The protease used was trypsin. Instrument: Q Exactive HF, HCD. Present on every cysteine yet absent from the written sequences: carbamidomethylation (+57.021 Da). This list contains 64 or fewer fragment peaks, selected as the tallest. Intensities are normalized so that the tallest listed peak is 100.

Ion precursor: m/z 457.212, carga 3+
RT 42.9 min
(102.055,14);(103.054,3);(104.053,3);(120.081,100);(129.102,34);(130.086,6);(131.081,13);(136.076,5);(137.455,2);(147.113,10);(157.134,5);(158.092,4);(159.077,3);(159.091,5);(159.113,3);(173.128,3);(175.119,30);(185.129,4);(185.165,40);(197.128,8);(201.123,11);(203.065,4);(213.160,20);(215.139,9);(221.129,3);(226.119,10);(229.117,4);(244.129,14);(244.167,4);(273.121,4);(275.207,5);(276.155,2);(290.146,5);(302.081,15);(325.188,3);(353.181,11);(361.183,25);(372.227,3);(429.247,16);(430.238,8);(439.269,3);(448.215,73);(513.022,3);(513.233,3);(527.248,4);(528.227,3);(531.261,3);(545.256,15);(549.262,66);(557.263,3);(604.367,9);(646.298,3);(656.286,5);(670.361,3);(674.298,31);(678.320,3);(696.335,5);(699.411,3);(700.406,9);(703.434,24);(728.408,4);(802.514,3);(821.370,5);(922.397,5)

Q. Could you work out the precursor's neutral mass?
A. Result 1368.614 Da; calc: (m/z − 1.00728) × 3.

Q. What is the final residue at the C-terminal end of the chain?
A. Arginine (R)

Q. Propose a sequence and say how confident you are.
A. KDSVDEFTSADR (prob. 99%)

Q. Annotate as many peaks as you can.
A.
m/z 175.119: y1
m/z 290.146: y2
m/z 361.183: y3
m/z 448.215: y4
m/z 549.262: y5
m/z 696.335: y6
m/z 244.129: b2
m/z 545.256: b5
m/z 674.298: b6
m/z 821.370: b7
m/z 158.092: y1-NH3
m/z 273.121: y2-NH3
m/z 678.320: y6-H2O
m/z 922.397: y8-H2O
m/z 226.119: b2-H2O
m/z 527.248: b5-H2O
m/z 528.227: b5-NH3
m/z 656.286: b6-H2O
m/z 131.081: SA-CO internal
m/z 159.077: SA internal
m/z 203.065: DS internal
m/z 102.055: imm. E
m/z 120.081: imm. F